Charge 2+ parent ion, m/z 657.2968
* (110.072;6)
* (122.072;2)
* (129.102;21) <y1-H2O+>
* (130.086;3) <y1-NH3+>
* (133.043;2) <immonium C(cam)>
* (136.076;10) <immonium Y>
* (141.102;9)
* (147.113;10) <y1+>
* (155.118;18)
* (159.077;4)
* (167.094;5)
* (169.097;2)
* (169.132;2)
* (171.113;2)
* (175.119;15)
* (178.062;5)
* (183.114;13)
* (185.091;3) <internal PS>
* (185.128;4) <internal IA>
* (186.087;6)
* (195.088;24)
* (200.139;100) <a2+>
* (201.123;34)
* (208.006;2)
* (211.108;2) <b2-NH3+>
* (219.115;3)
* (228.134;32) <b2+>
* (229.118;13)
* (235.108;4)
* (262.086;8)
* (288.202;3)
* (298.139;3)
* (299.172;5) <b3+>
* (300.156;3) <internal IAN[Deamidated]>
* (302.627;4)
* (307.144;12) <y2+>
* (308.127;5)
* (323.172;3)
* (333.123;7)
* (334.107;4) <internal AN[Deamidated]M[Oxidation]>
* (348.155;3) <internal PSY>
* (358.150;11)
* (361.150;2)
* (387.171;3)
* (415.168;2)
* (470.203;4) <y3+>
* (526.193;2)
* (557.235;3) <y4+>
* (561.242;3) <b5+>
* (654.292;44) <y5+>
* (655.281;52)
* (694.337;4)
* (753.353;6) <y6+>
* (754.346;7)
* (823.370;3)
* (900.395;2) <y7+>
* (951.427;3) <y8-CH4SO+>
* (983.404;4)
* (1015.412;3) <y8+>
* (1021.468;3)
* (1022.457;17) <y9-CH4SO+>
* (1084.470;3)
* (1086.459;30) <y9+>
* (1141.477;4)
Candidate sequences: {"NIAN[Deamidated]M[Oxidation]VPSYC[Carbamidomethyl]K": "firm"}
PTMs: deamidation on N4, oxidation on M5 and carbamidomethylation on C10
Calculated mass: 1312.5792 Da
Bond coverage: 9 of 10
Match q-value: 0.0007
Protein match: Carbonic anhydrase (LOC100834303, A0A0Q3GCH7)
Residues: 140-150
Species: Brachypodium distachyon
Measured neutral mass: 1312.579 Da
Order not shown by the fragments: N1-I2

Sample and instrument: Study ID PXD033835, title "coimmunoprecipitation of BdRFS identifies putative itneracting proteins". The specimen is from Brachypodium distachyon. Experimental condition: material: leaf; health: healthy; extract: co-immunoprecipitation eluate, in-gel trypsin digest. Proteins were subjected to digestion with trypsin. Instrument for these spectra: Q Exactive HF. Peaks come from MaxQuant's processed lists, in which most multiply charged fragments are given as 1+.